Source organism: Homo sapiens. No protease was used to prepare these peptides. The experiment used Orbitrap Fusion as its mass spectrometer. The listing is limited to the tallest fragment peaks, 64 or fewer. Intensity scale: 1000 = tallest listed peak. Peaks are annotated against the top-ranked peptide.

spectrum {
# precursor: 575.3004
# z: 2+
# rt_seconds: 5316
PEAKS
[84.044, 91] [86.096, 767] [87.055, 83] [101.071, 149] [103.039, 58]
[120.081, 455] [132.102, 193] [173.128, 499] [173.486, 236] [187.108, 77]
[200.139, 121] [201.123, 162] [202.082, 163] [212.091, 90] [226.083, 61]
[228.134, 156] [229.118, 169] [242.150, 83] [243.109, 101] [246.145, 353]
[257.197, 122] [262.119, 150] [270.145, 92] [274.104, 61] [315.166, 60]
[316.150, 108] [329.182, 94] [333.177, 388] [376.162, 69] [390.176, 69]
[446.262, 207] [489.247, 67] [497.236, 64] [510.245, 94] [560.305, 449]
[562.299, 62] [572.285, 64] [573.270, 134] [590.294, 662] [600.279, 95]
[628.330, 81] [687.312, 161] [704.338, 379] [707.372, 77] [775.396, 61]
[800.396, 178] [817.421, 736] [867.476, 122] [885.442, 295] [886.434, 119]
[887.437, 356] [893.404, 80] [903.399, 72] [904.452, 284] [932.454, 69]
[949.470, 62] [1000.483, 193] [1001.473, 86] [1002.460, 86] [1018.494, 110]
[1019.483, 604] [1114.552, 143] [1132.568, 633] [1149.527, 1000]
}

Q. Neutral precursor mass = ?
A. From (m/z − 1.00728) × 2 we get 1148.586 Da.

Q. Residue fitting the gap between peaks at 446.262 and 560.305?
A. The distance between the peaks is 114.043, which fits the residue mass of asparagine (N), 114.043.

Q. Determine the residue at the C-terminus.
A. Leucine or isoleucine, L/I.

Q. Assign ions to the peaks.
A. 132.102 y1, 246.145 y2, 333.177 y3, 446.262 y4, 560.305 y5, 707.372 y6, 949.470 y8, 201.123 b2, 329.182 b3, 590.294 b5, 704.338 b6, 817.421 b7, 904.452 b8, 1018.494 b9, 228.134 y2-H2O, 229.118 y2-NH3, 315.166 y3-H2O, 316.150 y3-NH3, 932.454 y8-NH3, 572.285 b5-H2O, 573.270 b5-NH3, 687.312 b6-NH3, 800.396 b7-NH3, 886.434 b8-H2O, 1000.483 b9-H2O, 1001.473 b9-NH3, 173.128 a2, 562.299 a5, 202.082 internal-SN, 242.150 internal-LQ, 243.109 internal-QN, 262.119 internal-NF, 376.162 internal-NFN, 390.176 internal-QNF, 489.247 internal-NFNI, 84.044 immonium Q-NH3, 86.096 immonium L/I, 87.055 immonium N, 101.071 immonium Q, 120.081 immonium F

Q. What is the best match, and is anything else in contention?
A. SLQNFNISNL (prob. 0.99)